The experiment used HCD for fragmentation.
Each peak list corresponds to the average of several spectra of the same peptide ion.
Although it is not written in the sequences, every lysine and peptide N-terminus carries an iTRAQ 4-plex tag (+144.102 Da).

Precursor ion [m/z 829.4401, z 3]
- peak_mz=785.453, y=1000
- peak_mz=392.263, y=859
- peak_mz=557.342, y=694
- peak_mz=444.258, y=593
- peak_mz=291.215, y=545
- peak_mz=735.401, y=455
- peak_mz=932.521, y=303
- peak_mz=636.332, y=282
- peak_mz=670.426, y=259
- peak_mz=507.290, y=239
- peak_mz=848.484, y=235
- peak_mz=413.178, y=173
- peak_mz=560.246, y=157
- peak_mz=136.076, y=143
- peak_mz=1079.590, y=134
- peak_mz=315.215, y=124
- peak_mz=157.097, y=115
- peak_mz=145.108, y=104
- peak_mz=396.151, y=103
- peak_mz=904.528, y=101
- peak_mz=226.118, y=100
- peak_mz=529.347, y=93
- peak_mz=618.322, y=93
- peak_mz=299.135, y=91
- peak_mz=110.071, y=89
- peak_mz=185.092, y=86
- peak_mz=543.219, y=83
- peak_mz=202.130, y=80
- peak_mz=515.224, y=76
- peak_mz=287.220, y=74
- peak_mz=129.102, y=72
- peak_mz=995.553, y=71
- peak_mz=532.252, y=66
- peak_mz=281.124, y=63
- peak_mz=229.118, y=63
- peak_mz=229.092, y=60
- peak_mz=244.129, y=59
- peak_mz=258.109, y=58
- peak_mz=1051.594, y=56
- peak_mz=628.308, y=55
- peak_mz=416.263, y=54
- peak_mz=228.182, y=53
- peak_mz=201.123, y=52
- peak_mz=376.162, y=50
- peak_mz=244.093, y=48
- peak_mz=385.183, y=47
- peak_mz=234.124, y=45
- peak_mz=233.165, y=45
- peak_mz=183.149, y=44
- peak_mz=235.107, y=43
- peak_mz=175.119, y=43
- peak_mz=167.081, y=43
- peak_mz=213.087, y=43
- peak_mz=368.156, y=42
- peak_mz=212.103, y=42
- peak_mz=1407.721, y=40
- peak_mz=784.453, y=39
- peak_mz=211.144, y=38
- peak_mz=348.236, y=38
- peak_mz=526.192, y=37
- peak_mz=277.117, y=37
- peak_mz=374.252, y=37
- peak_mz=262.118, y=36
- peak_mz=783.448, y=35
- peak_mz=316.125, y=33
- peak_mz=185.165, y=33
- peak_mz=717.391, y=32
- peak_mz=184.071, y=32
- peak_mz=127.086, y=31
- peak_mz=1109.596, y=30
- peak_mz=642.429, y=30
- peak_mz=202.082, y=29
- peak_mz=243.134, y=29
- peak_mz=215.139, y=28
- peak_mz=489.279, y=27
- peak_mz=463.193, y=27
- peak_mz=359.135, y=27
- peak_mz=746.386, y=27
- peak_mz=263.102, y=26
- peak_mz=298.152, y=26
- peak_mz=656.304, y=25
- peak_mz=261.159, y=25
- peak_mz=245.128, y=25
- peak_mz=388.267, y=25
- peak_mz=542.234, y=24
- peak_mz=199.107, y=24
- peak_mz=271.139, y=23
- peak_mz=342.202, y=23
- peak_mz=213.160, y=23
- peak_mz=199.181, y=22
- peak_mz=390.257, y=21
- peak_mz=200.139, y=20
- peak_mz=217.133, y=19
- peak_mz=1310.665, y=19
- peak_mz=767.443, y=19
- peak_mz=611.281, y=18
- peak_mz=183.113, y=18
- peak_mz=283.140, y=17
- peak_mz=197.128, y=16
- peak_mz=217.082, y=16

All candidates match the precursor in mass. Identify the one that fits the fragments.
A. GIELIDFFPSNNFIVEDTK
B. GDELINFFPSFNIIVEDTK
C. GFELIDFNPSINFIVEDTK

A - GIELIDFFPSNNFIVEDTK.

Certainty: firm, 99%
Assigned peaks: b(6)+ 785.453 | y(2)+ 392.263 | b(4)+ 557.342 | b(3)+ 444.258 | y(1)+ 291.215 | y(5)+ 735.401 | b(7)+ 932.521 | y(4)+ 636.332 | b(5)+ 670.426 | y(3)+ 507.290 | y(6)+ 848.484 | int(PSNN) 413.178 | int(PSNNF) 560.246 | b(8)+ 1079.590 | b(2)+ 315.215 | int(PS-CO) 157.097 | cleaved tag 145.108 | a(7)+ 904.528 | a(4)+ 529.347 | y(4)-H2O+ 618.322 | int(PSN) 299.135 | int(PS) 185.092 | b(1)+ 202.130 | a(2)+ 287.220 | y(7)+ 995.553 | int(PSN-H2O) 281.124 | int(ID) 229.118 | int(NN) 229.092 | a(8)+ 1051.594 | a(3)+ 416.263 | int(ID-CO) 201.123 | int(NNF) 376.162 | int(NF-CO) 234.124 | int(FI-CO) 233.165 | int(DF-CO) 235.107 | int(PS-H2O) 167.081 | y(11)+ 1407.721 | y(2)-H2O+ 374.252 | int(NF) 262.118 | int(SNN) 316.125 | int(IV-CO) 185.165 | y(5)-H2O+ 717.391 | int(SN-H2O) 184.071 | y(8)+ 1109.596 | a(5)+ 642.429 | int(SN) 202.082 | int(IE) 243.134 | int(IE-CO) 215.139 | y(3)-H2O+ 489.279 | int(SNNF) 463.193 | int(DF) 263.102 | int(FI) 261.159 | int(FP) 245.128 | int(LID) 342.202 | int(IV) 213.160 | int(FP-CO) 217.133 | y(10)+ 1310.665 | b(6)-H2O+ 767.443 | int(DT) 217.082